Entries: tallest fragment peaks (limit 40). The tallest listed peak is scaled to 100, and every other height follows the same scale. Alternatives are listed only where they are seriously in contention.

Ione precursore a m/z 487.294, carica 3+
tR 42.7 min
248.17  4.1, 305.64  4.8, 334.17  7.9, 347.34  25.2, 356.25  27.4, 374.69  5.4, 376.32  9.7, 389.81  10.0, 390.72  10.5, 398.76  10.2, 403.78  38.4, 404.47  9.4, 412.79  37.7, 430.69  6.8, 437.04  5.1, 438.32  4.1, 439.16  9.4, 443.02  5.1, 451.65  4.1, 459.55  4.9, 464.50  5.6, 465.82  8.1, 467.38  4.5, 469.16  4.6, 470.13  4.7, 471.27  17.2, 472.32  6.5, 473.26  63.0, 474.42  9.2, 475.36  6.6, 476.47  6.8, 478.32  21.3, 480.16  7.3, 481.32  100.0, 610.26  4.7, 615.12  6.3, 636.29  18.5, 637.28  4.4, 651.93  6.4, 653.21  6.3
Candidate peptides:
* (+229.16)-TAAHTLYPK(+229.16): 70%
* (+229.16)-TAAHTIYPK(+229.16): 20%
The I/L forms fit the peaks equally well.
Measured neutral mass: 1458.860 Da
Ions assigned under the best match: b4++ = 305.64, b5-H2O++ = 347.34, b5++ = 356.25, y1 = 376.32, b6-H2O++ = 403.78, b6++ = 412.79, y2 or b3 = 473.26, parent-H2O+++ = 481.32, b4 = 610.26, y3 = 636.29, y3 13C = 637.28

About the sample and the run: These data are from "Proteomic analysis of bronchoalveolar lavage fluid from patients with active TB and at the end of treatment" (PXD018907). In terms of species, the sample is from Homo sapiens. Proteolysis: trypsin. Spectra were acquired by CID fragmentation; the instrument was Orbitrap Fusion Lumos. Expect fragment mass errors of up to 0.5 m/z.